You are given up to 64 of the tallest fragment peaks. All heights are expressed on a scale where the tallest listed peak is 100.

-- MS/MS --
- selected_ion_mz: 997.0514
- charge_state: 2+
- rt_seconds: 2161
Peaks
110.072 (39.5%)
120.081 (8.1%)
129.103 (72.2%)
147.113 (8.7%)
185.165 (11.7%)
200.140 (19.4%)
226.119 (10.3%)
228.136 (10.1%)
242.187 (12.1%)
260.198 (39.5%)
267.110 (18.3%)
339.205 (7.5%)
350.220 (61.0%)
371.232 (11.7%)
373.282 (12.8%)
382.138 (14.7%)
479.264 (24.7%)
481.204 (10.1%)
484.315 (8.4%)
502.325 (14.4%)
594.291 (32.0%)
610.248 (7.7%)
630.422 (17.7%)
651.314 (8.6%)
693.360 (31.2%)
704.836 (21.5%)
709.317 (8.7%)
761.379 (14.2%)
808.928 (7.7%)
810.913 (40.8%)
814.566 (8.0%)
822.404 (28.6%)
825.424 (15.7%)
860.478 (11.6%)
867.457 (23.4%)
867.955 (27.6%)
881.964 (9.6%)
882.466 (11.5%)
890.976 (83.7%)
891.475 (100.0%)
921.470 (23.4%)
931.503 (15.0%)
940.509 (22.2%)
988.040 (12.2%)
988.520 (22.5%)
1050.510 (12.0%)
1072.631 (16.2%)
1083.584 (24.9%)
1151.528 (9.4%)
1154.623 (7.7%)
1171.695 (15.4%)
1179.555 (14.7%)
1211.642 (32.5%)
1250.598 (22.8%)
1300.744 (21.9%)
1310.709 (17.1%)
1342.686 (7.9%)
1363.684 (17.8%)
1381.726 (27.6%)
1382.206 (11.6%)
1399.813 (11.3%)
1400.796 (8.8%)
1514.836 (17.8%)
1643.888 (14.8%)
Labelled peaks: {"260.198": "y2", "373.282": "y3", "502.325": "y4", "630.422": "y5", "1072.631": "y9", "1171.695": "y10", "1300.744": "y11", "1399.813": "y12", "1514.836": "y13", "1643.888": "y14", "890.976": "y15^2", "940.509": "y16^2", "350.220": "b3", "479.264": "b4", "594.291": "b5", "693.360": "b6", "822.404": "b7", "921.470": "b8", "1050.510": "b9", "1179.555": "b10", "1250.598": "b11", "1363.684": "b12", "810.913": "b14^2", "867.457": "b15^2", "931.503": "b16^2", "242.187": "y2-H2O", "484.315": "y4-H2O", "881.964": "y15-H2O^2", "882.466": "y15-NH3^2", "185.165": "a2", "988.040": "precursor-H2O^2", "267.110": "internal HE", "371.232": "internal LKE", "382.138": "internal HED", "481.204": "internal VHED", "110.072": "immonium H", "867.955": "b15^2 13C", "891.475": "y15^2 13C"}
Potential peptides:
  IVHEDVEVEEALKEIKI, high, 99%
Calculated mass: 1992.0779 Da
Precursor mass error: +5.2 ppm
Explained intensity: 69%
Backbone bonds with an ion: 16 of 16
From protein: 2-amino-3,7-dideoxy-D-threo-hept-6-ulosonate synthase (aroA', Q6LZE3)
Taxon: Methanococcus maripaludis
Probably mixed in: QFPQLAVGAPVEIDGGQLR (2+, m/z 998.04): y10 1083.584, y11 1154.623, y12 1211.642, y13 1310.709

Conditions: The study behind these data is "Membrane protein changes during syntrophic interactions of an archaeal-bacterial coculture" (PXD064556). The study covers Nitratidesulfovibrio vulgaris str. Hildenborough and Methanococcus maripaludis S2. Recorded for this sample: material: whole cells; medium: CCMA medium, anaerobic, 37 °C; time: stationary phase. Enzyme: trypsin. For these measurements the instrument was Orbitrap Exploris 480 and fragmentation was done by HCD.